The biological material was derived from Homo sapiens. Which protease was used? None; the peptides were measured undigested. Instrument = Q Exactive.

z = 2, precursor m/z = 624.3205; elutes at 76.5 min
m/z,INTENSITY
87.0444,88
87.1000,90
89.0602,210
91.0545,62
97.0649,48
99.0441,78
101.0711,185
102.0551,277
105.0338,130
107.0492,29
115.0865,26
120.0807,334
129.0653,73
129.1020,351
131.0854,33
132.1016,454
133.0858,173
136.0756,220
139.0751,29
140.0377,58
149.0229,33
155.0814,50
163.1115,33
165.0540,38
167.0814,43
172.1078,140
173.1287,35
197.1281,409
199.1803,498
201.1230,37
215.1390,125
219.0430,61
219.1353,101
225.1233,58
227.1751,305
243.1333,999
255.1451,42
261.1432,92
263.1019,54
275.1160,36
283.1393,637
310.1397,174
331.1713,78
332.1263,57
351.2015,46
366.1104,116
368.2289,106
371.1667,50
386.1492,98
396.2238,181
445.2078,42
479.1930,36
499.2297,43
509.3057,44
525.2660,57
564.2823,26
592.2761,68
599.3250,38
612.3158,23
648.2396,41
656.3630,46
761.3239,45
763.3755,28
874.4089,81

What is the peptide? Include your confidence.
ILFDCPGQIEL
Reliability: secure, 99%

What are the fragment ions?
101.07 [Q immonium]; 102.06 [E immonium]; 120.08 [F immonium]; 132.10 [y(1)]; 199.18 [a(2)]; 227.18 [b(2)]; 243.13 [y(2)-H2O]; 261.14 [y(2)]; 283.14 [int PGQ]; 366.11 [int FDC]; 386.15 [int CPGQ]; 396.22 [int PGQI]; 479.19 [int LFDC]; 525.27 [int PGQIE]; 564.28 [a(5)]; 592.28 [b(5)]; 656.36 [y(6)]; 874.41 [b(8)]